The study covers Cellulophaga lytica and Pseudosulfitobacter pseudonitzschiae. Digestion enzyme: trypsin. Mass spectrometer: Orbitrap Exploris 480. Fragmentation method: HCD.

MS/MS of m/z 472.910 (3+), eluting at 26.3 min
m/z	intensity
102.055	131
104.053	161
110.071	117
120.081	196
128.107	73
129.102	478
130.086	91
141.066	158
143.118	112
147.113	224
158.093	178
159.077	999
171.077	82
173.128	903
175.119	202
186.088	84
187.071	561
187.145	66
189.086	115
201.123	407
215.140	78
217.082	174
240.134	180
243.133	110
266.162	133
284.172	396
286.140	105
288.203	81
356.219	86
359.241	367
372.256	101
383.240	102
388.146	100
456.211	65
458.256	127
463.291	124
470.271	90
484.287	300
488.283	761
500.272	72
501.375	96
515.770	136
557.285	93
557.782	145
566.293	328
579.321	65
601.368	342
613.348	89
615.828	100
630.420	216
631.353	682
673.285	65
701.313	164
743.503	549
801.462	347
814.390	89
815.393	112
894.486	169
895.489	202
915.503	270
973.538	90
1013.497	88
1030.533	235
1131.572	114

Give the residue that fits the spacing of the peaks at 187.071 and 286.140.
Taking the difference yields 99.069, in agreement with valine (V), residue mass 99.068.

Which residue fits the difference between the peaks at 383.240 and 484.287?
The residue matching the gap of 101.047 is threonine (T), residue mass 101.048.

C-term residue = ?
The residue is lysine (K).

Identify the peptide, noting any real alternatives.
DAVTDNGLFTVHK, 99%

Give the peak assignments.
110.071	imm(H)
120.081	imm(F)
129.102	y1-H2O
130.086	y1-NH3
147.113	y1
159.077	a2
173.128	internal-VT-CO
187.071	b2
189.086	internal-TD-CO
201.123	internal-VT
217.082	internal-TD
266.162	y2-H2O
284.172	y2
286.140	b3
383.240	y3
388.146	internal-TDNG
458.256	y8 2+
484.287	y4
515.770	y9 2+
557.285	y10-H2O 2+
557.782	y10-NH3 2+
566.293	y10 2+
613.348	y5-H2O
615.828	y11 2+
631.353	y5
673.285	b7
801.462	y7
915.503	y8
1013.497	y9-NH3
1030.533	y9
1131.572	y10
Probable co-eluting peptide: NAEKEELLEAIR [z=3] - y1 175.119, b2 186.088, y2 288.203, y3 359.241, y4 488.283, y5 601.368, b6 701.313, b7 814.390